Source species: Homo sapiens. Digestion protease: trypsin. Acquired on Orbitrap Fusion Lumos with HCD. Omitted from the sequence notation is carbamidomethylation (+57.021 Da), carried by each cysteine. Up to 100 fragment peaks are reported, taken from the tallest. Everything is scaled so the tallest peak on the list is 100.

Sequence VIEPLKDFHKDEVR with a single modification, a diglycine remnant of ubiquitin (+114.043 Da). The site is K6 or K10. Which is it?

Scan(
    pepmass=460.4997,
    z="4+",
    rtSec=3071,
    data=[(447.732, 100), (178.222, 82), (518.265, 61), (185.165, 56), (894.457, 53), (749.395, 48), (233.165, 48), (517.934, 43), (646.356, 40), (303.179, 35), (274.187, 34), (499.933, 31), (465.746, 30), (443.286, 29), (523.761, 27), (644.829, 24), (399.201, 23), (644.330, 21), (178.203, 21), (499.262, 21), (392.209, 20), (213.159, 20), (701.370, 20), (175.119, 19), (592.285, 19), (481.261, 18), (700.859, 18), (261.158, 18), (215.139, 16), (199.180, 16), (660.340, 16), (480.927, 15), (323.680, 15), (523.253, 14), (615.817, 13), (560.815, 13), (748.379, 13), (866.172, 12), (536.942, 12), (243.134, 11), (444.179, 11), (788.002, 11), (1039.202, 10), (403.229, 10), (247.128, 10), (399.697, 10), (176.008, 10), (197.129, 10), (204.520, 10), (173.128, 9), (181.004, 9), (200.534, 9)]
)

Localization to K6 is in line with y6(2+) at 392.209, y7(2+) at 465.746 and y5 at 646.356; localization to K10 is not. The modification is on K6: VIEPLK[GG]DFHKDEVR.

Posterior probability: 0.99
Peaks accounted for: 175.119 y1, 185.165 a2, 213.159 b2, 274.187 y2, 323.680 y5(2+), 392.209 y6(2+), 403.229 y3, 465.746 y7(2+), 499.933 y11(3+), 518.265 y4, 523.253 y8(2+), 644.330 y9(2+), 644.829 y9(2+) iso1, 646.356 y5, 700.859 y10(2+), 749.395 y11(2+)